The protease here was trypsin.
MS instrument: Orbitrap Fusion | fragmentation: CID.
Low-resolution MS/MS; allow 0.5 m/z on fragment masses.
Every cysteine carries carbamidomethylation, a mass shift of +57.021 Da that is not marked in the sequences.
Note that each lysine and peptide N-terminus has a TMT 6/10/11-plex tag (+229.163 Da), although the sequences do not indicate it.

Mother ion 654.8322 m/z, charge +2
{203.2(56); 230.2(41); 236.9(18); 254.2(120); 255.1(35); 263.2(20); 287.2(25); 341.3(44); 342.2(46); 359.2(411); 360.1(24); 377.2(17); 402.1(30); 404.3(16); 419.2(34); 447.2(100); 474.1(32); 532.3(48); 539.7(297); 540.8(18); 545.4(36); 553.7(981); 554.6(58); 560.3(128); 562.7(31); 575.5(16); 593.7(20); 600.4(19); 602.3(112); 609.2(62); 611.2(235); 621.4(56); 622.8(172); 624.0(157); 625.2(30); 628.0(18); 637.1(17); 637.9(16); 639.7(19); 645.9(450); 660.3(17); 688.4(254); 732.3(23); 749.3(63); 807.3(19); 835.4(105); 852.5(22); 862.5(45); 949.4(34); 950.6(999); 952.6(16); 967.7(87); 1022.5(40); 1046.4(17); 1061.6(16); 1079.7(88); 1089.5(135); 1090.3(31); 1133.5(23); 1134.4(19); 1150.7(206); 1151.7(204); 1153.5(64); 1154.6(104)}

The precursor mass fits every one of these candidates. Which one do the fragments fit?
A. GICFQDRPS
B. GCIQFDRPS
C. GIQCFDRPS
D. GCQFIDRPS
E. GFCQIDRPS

Select B (GCIQFDRPS). Matched b and y ions by option: 11 for A, 15 for B, 11 for C, 12 for D and 9 for E.

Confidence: 0.99
Ion assignments:
y2	203.2
b1	287.2
y3-H2O	341.3
y3-NH3	342.2
y3	359.2
y3 13C	360.1
a2	419.2
b2	447.2
y4	474.1
a3	532.3
b7++	553.7
b3	560.3
b8++	602.3
y5	621.4
parent-H2O++	645.9
b4	688.4
y6-NH3	732.3
y6	749.3
b5	835.4
y7	862.5
b6	950.6
y8	1022.5
b7-NH3	1089.5